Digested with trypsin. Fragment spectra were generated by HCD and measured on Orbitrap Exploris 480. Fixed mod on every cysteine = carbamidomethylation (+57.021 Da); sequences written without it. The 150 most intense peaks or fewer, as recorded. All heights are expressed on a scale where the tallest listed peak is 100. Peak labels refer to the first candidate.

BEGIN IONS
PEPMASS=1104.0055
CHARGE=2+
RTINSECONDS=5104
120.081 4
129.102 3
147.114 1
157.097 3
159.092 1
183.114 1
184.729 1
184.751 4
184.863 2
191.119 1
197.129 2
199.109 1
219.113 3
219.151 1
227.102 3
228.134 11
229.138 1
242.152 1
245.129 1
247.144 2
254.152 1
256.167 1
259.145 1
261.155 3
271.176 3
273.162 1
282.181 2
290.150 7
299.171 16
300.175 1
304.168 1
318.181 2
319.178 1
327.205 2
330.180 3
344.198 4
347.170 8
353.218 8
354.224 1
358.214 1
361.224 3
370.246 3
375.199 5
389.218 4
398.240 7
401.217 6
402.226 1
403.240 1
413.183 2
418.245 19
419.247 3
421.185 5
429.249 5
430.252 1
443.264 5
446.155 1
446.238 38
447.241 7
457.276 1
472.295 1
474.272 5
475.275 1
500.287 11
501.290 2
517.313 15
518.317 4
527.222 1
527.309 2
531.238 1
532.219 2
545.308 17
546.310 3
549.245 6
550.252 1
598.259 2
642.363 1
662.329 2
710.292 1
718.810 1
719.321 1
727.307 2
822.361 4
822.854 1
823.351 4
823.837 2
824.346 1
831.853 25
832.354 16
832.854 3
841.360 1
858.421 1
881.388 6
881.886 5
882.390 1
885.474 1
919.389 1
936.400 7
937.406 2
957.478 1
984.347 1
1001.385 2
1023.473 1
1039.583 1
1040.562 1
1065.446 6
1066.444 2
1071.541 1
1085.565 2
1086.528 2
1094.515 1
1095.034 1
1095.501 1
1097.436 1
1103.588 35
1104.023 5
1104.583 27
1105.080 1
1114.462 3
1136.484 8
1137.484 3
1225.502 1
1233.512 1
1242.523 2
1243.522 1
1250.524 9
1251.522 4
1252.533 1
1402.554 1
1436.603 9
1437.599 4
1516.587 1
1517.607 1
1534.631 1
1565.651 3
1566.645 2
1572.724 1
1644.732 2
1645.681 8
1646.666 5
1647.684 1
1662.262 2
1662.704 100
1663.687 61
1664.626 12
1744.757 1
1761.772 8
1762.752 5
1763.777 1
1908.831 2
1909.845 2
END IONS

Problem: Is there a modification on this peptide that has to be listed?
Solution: No.

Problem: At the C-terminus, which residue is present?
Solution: The residue is lysine (K).

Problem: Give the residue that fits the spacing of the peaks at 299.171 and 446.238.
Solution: Measured gap 147.067 versus residue mass 147.068: a match to phenylalanine (F).

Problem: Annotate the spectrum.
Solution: y(1) +K 147.114; y(2) +N 261.155; y(3) +C 421.185; y(4) +Q 549.245; y(5) +I 662.329; y(6) +C 822.361; y(7) +N 936.400; y(8) +E 1065.446; y(9) +A 1136.484; y(10) +N 1250.524; y(11) +W 1436.603; y(11)++ 718.810; y(12) +E 1565.651; y(13) +P 1662.704; y(13)++ 831.853; y(14) +V 1761.772; y(14)++ 881.388; y(15) +F 1908.831; b(2) +GV 157.097; b(3) +A 228.134; b(4) +A 299.171; b(5) +F 446.238; b(6) +V 545.308; b(7) +P 642.363; b(9) +EW 957.478; y(4)-H2O 531.238; y(4)-NH3 532.219; y(10)-NH3 1233.512; y(11)-NH3++ 710.292; y(13)-NH3 1645.681; y(13)-NH3++ 823.351; y(14)-NH3 1744.757; a(2) 129.102; a(4) 271.176; a(5) 418.245; a(6) 517.313; precursor-NH3++ 1095.501; AF-CO internal 191.119; VP internal 197.129; PE-CO internal 199.109; AF internal 219.113; FV-CO internal 219.151; PE internal 227.102; IQ internal 242.152; FV internal 247.144; AAF internal 290.150; AFV internal 318.181; FVP internal 344.198; VAAF internal 389.218; PEW internal 413.183; PEWN internal 527.222; PEWNA internal 598.259; PEWNAE internal 727.307; immonium F 120.081; immonium W 159.092; b(3) isotope 229.138; b(4) isotope 300.175; a(5) isotope 419.247; b(5) isotope 447.241; a(6) isotope 518.317; b(6) isotope 546.310; y(4) isotope 550.252; y(13)++ isotope 832.354; y(13)++ 2nd isotope 832.854; y(14)++ isotope 881.886; y(14)++ 2nd isotope 882.390; y(7) isotope 937.406; y(8) isotope 1066.444; y(9) isotope 1137.484; y(10) isotope 1251.522; y(10) 2nd isotope 1252.533; y(11) isotope 1437.599; y(12) isotope 1566.645; y(15) isotope 1909.845

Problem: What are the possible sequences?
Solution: GVAAFVPEWNAENCIQCNK (very strong, 99%)

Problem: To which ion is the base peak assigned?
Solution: What appears at m/z 1662.704 is y(13), namely the last 13 residues (PEWNAENCIQCNK), charge 1+.

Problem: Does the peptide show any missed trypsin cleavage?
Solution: Count: 0.

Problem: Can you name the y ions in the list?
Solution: y1, y2, y3, y4, y5, y6, y7, y8, y9, y10, y11, y12, y13, y14 and y15.